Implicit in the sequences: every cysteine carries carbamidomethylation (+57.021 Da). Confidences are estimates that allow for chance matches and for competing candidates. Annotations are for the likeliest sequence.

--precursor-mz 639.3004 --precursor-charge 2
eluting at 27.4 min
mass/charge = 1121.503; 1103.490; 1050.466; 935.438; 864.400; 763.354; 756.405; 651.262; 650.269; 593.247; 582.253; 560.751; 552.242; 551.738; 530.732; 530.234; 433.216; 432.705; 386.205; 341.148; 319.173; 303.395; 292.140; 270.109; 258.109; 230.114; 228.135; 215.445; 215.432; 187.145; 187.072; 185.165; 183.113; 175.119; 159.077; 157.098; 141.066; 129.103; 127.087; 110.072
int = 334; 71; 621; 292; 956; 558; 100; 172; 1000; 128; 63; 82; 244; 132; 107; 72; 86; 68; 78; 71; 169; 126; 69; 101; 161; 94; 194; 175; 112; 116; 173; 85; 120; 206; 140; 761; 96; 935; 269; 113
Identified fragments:
| m/z | ion |
|---|---|
| 175.119 | y1 +R |
| 319.173 | y3 +GS |
| 433.216 | y4 +N |
| 593.247 | y5 +C |
| 650.269 | y6 +G |
| 763.354 | y7 +L |
| 864.400 | y8 +T |
| 432.705 | y8++ |
| 935.438 | y9 +A |
| 1050.466 | y10 +N(deam) |
| 1121.503 | y11 +A |
| 157.098 | b2 +GV |
| 228.135 | b3 +A |
| 1103.490 | b12 |
| 129.103 | a2 |
| 159.077 | internal AN(deam)-CO |
| 187.072 | internal AN(deam) |
| 258.109 | internal AN(deam)A |
ID: GVAN(deam)ATLGCNGSR 99%
Modifications: deamidation on N4; Theoretical neutral mass: 1276.5830 Da; Residues whose order the peaks leave open: G1-V2, G11-S12

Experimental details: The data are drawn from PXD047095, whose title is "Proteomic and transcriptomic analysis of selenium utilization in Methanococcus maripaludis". Source species: Methanococcus maripaludis. Cell pellets lysed in urea/thiourea, reduced with DTT, alkylated with iodoacetamide, trypsin digested, ZipTip C18 desalted; nanoLC on Acclaim PepMap C18 with label-free DDA on a Q Exactive HF via NanoMate. Conditions of this sample: strain: JJ (DSM 2067); genome: CP026606; material: cells; medium: McSe medium. The peptides result from digestion with trypsin. The experiment used HCD for fragmentation.